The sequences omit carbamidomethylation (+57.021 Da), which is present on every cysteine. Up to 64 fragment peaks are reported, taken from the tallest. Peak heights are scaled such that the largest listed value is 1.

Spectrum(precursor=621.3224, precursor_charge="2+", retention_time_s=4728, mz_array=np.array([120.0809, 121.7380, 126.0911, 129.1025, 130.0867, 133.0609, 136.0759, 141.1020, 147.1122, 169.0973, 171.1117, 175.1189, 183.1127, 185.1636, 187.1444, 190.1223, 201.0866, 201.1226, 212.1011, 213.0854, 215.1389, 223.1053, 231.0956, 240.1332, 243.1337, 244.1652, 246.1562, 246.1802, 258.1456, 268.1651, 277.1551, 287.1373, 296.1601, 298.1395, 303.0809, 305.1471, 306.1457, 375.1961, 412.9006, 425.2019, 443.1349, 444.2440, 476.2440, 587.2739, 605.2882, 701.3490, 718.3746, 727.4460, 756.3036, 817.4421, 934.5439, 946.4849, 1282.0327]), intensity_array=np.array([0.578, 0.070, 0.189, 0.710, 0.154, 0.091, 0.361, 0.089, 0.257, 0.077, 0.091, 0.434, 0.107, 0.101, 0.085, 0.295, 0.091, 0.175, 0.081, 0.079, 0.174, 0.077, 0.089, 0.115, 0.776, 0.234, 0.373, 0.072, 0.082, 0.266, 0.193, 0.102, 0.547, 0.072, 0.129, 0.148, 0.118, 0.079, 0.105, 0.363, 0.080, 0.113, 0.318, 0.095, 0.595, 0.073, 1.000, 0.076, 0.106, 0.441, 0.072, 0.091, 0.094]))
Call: (pyro)-QALEVIETEAR
Confidence: 99%
PTMs: cyclisation to pyroglutamate on the N-terminus
Formula: C53H88N14O20
Monoisotopic mass: 1240.6299 Da
Mass error: +0.3 ppm
Bonds covered: 8 of 10
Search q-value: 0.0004
Source protein: MICOS complex subunit MIC60 (MIC60, A0A9P8NQ81)
Organism: Aspergillus fumigatus
Measured neutral mass: 1240.630 Da
Residues whose order the peaks leave open: Q1-L3
Assigned peaks: {"y1": 175.12, "internal EA": 201.09, "internal ET-H2O": 213.09, "internal LE-CO": 215.14, "internal ET": 231.10, "internal LE": 243.13, "y2": 246.16, "a3": 268.17, "b3": 296.16, "y3": 375.20, "b4": 425.20, "y4": 476.24, "y5-H2O": 587.27, "y5": 605.29, "y6-NH3": 701.35, "y6": 718.37, "y7": 817.44, "y8": 946.48}

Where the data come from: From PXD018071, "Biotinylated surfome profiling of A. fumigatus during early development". Biological source: Aspergillus fumigatus CEA10. Experimental condition: strain: CEA10; extract: SDS buffer extract. Enzymatic digestion was performed using trypsin. Data were collected on Q Exactive HF.